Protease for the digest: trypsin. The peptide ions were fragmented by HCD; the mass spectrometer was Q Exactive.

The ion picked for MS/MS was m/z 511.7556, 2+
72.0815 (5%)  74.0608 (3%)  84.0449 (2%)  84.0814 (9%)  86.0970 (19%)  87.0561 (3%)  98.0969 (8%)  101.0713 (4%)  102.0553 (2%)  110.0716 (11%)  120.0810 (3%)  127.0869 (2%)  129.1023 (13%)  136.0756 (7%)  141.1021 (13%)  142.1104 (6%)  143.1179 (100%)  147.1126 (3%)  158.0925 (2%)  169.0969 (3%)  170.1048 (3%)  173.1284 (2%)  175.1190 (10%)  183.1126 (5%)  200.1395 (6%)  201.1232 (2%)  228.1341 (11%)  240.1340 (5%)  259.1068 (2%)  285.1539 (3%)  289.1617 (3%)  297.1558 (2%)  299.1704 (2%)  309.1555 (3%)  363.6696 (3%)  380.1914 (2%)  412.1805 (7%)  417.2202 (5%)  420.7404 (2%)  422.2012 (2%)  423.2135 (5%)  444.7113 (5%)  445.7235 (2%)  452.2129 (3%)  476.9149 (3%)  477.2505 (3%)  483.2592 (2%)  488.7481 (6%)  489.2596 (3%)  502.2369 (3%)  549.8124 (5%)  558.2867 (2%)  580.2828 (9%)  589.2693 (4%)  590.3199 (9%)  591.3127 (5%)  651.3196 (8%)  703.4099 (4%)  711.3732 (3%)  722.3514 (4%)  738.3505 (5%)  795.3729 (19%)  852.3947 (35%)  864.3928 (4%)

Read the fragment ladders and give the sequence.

Charge 2+ and m/z 511.7556 put the neutral mass of the precursor at 1021.497 Da.

y ladder, read from the C-terminal end, beginning with water plus a proton (19.018):
y1 175.1190: +156.1012 = R
y2 289.1617: +114.0427 = N
y3 417.2202: +128.0585 = Q
y4 580.2828: +163.0626 = Y
y5 651.3196: +71.0368 = A
y6 738.3505: +87.0309 = S
y7 795.3729: +57.0224 = G
y8 852.3947: +57.0218 = G
Between the last y ion and the whole peptide (MH+): 170.11 = L/I with the terminal +57.02

In the b series, reading runs from the N-terminus and begins at a proton (1.007):
b2 228.1341: +227.1268 = a gap that fits A + R, or L/I + N, or Q + V (order open)
b3 285.1539: +57.0198 = G

Peptide: (cam)-LGGSAYQNR | calculated mass: 1021.494 Da. The ladders do not distinguish L from I.

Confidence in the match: high
Fragment annotation: 175.1190 = y1, 289.1617 = y2, 417.2202 = y3, 580.2828 = y4, 651.3196 = y5, 738.3505 = y6, 795.3729 = y7, 852.3947 = y8, 228.1341 = b2, 285.1539 = b3, 158.0925 = y1-NH3, 143.1179 = a1, 200.1395 = a2, 84.0449 = Imm-Q-NH3, 86.0970 = Imm-L/I, 87.0561 = Imm-N, 101.0713 = Imm-Q, 136.0756 = Imm-Y